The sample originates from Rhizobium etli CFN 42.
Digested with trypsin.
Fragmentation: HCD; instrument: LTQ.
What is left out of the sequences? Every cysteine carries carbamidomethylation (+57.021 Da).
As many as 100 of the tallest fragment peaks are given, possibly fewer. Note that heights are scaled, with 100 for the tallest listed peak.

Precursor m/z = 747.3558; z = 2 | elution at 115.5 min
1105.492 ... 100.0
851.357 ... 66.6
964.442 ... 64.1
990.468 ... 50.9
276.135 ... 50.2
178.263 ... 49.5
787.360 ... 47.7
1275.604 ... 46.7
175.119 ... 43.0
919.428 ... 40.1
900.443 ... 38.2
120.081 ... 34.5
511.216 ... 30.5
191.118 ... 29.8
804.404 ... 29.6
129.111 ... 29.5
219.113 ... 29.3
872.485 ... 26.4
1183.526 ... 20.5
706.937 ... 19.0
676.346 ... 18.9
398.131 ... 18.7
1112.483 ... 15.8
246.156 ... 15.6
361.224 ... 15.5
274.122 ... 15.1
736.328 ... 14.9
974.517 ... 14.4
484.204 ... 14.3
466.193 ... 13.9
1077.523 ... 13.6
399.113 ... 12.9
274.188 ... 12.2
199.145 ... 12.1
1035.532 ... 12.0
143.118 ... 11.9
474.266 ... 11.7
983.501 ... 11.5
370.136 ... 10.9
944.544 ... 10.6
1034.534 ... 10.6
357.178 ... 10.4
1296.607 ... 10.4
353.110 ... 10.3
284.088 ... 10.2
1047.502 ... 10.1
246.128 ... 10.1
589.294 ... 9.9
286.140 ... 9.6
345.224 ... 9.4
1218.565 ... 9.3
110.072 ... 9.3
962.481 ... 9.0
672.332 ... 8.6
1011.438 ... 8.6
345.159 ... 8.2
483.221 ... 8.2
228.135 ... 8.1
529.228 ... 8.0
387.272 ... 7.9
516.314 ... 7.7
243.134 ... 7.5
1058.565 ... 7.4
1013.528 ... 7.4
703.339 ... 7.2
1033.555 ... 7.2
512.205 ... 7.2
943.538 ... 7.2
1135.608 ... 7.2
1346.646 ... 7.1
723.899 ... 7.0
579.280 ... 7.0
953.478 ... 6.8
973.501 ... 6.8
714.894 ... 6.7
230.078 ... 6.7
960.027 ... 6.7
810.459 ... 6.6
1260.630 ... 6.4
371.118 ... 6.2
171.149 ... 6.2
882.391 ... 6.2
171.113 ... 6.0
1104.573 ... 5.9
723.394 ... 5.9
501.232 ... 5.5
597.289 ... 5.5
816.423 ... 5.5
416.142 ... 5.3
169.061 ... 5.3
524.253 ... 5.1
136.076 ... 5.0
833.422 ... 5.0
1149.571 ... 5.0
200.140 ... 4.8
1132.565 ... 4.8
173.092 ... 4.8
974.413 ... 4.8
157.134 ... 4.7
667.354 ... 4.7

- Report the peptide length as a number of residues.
  Number of residues: 13.

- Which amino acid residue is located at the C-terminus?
  Arginine (R)

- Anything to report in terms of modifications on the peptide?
  The answer is no.

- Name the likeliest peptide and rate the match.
  FAGLDADQCELVR
Posterior probability: 0.99

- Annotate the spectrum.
  y1+ at 175.119, y2+ at 274.188, y3+ at 387.272, y4+ at 516.314, y5+ at 676.346, y6+ at 804.404, y7+ at 919.428, y8+ at 990.468, y9+ at 1105.492, y11+ at 1275.604, y12+ at 1346.646, b2+ at 219.113, b3+ at 276.135, a2+ at 191.118, internal-GLD at 286.140, internal-AGLD at 357.178, immonium F at 120.081

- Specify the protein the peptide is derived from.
  Methyl-accepting chemotaxis protein (mcpE, Q2KCI4), residues 20 to 32.

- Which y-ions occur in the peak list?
  y1, y2, y3, y4, y5, y6, y7, y8, y9, y11 and y12.

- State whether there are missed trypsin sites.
  No, none.